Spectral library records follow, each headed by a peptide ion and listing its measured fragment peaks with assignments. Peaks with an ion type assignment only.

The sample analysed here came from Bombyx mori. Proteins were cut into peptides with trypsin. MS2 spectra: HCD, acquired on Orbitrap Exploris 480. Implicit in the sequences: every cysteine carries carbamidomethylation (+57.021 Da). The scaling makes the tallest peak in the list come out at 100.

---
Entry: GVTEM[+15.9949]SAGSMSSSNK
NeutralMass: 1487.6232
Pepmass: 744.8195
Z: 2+
mz: [955.415, 797.347, 868.385, 1102.452, 522.253, 157.097, 231.098, 1038.455, 258.145, 435.221, 740.324, 203.103, 240.134, 653.292, 348.188, 261.156, 213.087, 369.177, 937.403, 378.133, 1167.498, 1231.499, 235.075, 387.186, 277.085, 259.074, 1268.538, 1332.537, 542.723, 938.394, 244.129, 779.335, 360.124, 551.729, 1084.448, 516.215, 1213.490, 306.112, 217.064, 465.163, 505.227, 635.278, 504.246, 850.370, 534.223]
I: [100, 100, 58, 41, 39, 38, 34, 30, 27, 26, 25, 24, 23, 22, 21, 17, 17, 17, 16, 14, 13, 13, 11, 11, 11, 11, 10, 10, 7, 7, 6, 6, 6, 5, 5, 5, 5, 4, 4, 4, 4, 4, 4, 4, 4]
assignment: ["y10", "y8", "y9", "y11", "y5", "b2", "internal TE", "y11-CH4SO", "b3", "y4", "y7", "internal TE-CO", "b3-H2O", "y6", "y3", "y2", "internal TE-H2O", "b4-H2O", "y10-H2O", "internal TEM[+15.9949]", "y12-CH4SO", "y12", "internal M[+15.9949]S", "b4", "internal EM[+15.9949]", "internal EM[+15.9949]-H2O", "y13-CH4SO", "y13", "y11-H2O++", "y10-NH3", "y2-NH3", "y8-H2O", "internal TEM[+15.9949]-H2O", "y11++", "y11-H2O", "b5-H2O", "y12-H2O", "internal M[+15.9949]SA", "internal M[+15.9949]S-H2O", "internal TEM[+15.9949]S", "y5-NH3", "y6-H2O", "y5-H2O", "y9-H2O", "b5"]
Assignment confidence: 99%